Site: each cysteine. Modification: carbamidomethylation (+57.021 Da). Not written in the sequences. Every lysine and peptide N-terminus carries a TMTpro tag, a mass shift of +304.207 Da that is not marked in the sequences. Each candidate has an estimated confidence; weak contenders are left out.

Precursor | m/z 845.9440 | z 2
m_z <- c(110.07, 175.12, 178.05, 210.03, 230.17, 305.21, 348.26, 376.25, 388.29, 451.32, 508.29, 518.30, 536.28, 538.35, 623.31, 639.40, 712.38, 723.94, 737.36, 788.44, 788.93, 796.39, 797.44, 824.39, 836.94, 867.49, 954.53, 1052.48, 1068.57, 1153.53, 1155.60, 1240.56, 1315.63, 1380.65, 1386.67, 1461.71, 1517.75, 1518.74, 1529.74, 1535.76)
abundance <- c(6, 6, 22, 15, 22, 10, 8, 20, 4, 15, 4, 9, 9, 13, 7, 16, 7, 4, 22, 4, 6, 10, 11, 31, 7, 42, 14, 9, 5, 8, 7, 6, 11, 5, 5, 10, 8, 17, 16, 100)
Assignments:
* 451.32 = y1 +K
* 538.35 = y2 +S
* 639.40 = y3 +T
* 867.49 = y5 +PM
* 954.53 = y6 +S
* 1068.57 = y7 +N
* 1155.60 = y8 +S
* 1315.63 = y9 +C
* 376.25 = b1 +A
* 536.28 = b2 +C
* 623.31 = b3 +S
* 737.36 = b4 +N
* 824.39 = b5 +S
* 1052.48 = b7 +PM
* 1153.53 = b8 +T
* 1240.56 = b9 +S
* 348.26 = a1
* 508.29 = a2
* 796.39 = a5
* 836.94 = precursor-H2O^2
* 305.21 = tag ion
First choice: ACSNSPMTSK, secure, 99%
Calculated monoisotopic mass: 1689.8675 Da; Explained intensity: 49%; Backbone bonds with an ion: 8 of 9; Precursor neutral mass: 1689.873 Da

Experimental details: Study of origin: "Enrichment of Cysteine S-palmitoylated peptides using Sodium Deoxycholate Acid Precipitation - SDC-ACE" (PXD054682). Species in the dataset: Acyrthosiphon pisum and Mus musculus. Sample conditions: material: tissue membrane protein fraction (pooled TMT mix of six tissues); tmt channels: kidney, heart, brain, liver, brown adipose tissue, white adipose tissue (2 replicates each), tissue mixture; extract: SDC-ACE enriched de-palmitoylated peptides; method: TMTpro labelling, high pH RP fractionation, Orbitrap Exploris 480, HCD; fraction: high pH fraction 05. Proteins were cut into peptides with trypsin. The fragments were produced by HCD.